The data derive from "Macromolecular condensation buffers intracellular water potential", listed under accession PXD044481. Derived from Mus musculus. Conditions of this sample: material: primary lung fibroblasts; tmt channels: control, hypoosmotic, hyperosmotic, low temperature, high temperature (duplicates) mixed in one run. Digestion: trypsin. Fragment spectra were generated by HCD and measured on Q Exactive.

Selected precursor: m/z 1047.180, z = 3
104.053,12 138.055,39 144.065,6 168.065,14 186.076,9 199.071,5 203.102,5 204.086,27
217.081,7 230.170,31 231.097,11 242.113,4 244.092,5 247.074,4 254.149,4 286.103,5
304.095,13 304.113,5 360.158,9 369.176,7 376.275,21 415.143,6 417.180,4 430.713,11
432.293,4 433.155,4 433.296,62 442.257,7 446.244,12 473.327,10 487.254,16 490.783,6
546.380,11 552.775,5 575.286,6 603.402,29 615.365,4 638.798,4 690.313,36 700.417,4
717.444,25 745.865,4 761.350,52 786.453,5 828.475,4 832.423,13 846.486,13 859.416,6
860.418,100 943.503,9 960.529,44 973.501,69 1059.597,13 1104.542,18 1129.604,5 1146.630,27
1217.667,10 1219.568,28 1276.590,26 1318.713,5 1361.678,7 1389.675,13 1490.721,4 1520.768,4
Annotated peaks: y1 +K[TMT6plex] = 376.275, y2 +G = 433.296, y3 +L = 546.380, y4 +G = 603.402, y5 +N = 717.444, y6 +E = 846.486, y7 +N = 960.529, y8 +V = 1059.597, y9 +S = 1146.630, y10 +A = 1217.667, y11 +T = 1318.713, y13 +SD = 1520.768, b2 +[TMT6plex]-TD = 446.244, b3 +E = 575.286, b4 +D = 690.313, b5 +A = 761.350, b6 +V = 860.418, b7 +L = 973.501, b8 +M = 1104.542, b9 +D = 1219.568, b10 +G = 1276.590, b11 +L = 1389.675, b12 +T = 1490.721, y5-17 = 700.417, y6-18 = 828.475, y7-17 = 943.503, y9-17 = 1129.604, a6 = 832.423, a11 = 1361.678, internal-ES-18 = 199.071, internal-TE-28 = 203.102, internal-ES = 217.081, internal-TE = 231.097, internal-NE = 244.092, internal-MD = 247.074, internal-SDT-18 = 286.103, internal-MDG = 304.095, internal-SDT = 304.113, internal-LMD = 360.158, internal-LMDG = 417.180, internal-TESD = 433.155, Imm-M = 104.053, cleaved tag = 230.170
ID: [TMT6plex]-TDEDAVLMDGLTESDTASVNENGLGK[TMT6plex], probability 99%
PTMs: a TMT 6/10/11-plex tag on the N-terminus and a TMT 6/10/11-plex tag on K26; Molecular formula: C124[13C]8H217N31[15N]2O52S; Monoisotopic mass: 3138.5280 Da; Protein: Isoform A of RNA-binding protein FXR1 (Fxr1, Q61584-2)